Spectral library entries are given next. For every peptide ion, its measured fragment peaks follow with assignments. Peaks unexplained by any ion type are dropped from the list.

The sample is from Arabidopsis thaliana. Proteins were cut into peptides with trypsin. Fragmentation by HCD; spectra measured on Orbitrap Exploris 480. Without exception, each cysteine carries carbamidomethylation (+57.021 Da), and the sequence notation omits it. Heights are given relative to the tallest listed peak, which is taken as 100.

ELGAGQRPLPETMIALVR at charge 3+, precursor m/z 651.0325
* mass: 1239.685; rel_int: 11; ion: y11
* mass: 1029.563; rel_int: 20; ion: y9
* mass: 932.505; rel_int: 8; ion: y8
* mass: 922.486; rel_int: 9; ion: b9
* mass: 904.489; rel_int: 28; ion: b9-H2O
* mass: 854.966; rel_int: 100; ion: y16²⁺
* mass: 803.462; rel_int: 27; ion: y7
* mass: 791.438; rel_int: 29; ion: y14²⁺+i
* mass: 790.942; rel_int: 26; ion: y14²⁺
* mass: 702.424; rel_int: 18; ion: y6
* mass: 694.352; rel_int: 18; ion: b7-H2O
* mass: 571.385; rel_int: 32; ion: y5
* mass: 458.306; rel_int: 30; ion: y4
* mass: 387.265; rel_int: 10; ion: y3
* mass: 353.177; rel_int: 9; ion: b4-H2O
* mass: 328.143; rel_int: 10; ion: internal PET
* mass: 310.133; rel_int: 8; ion: internal PET-H2O
* mass: 282.143; rel_int: 8; ion: b3-H2O
* mass: 243.130; rel_int: 10; ion: b2
* mass: 225.119; rel_int: 24; ion: b2-H2O
* mass: 215.136; rel_int: 87; ion: a2
* mass: 175.116; rel_int: 24; ion: y1
Reliability: secure

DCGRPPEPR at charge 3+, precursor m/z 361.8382
* mass: 595.309; rel_int: 27; ion: y5
* mass: 498.262; rel_int: 10; ion: y4
* mass: 404.718; rel_int: 73; ion: y7²⁺
* mass: 298.159; rel_int: 7; ion: y5²⁺
* mass: 272.168; rel_int: 100; ion: y2
* mass: 255.142; rel_int: 12; ion: y2-NH3
* mass: 175.117; rel_int: 18; ion: y1
Reliability: secure

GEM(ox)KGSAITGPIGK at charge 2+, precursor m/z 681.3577
* mass: 1028.600; rel_int: 26; ion: y11
* mass: 900.505; rel_int: 100; ion: y10
* mass: 756.448; rel_int: 23; ion: y8
* mass: 649.351; rel_int: 56; ion: parent-CH4SO²⁺
* mass: 588.316; rel_int: 17; ion: y12²⁺
* mass: 572.331; rel_int: 27; ion: y6
* mass: 556.319; rel_int: 28; ion: y12-CH4SO²⁺
* mass: 471.282; rel_int: 36; ion: y5
* mass: 334.101; rel_int: 34; ion: b3
* mass: 204.131; rel_int: 74; ion: y2
* mass: 187.068; rel_int: 22; ion: b2
* mass: 186.121; rel_int: 14; ion: y2-H2O
* mass: 147.111; rel_int: 22; ion: y1
* mass: 130.084; rel_int: 17; ion: y1-NH3
* mass: 129.101; rel_int: 51; ion: y1-H2O
Reliability: secure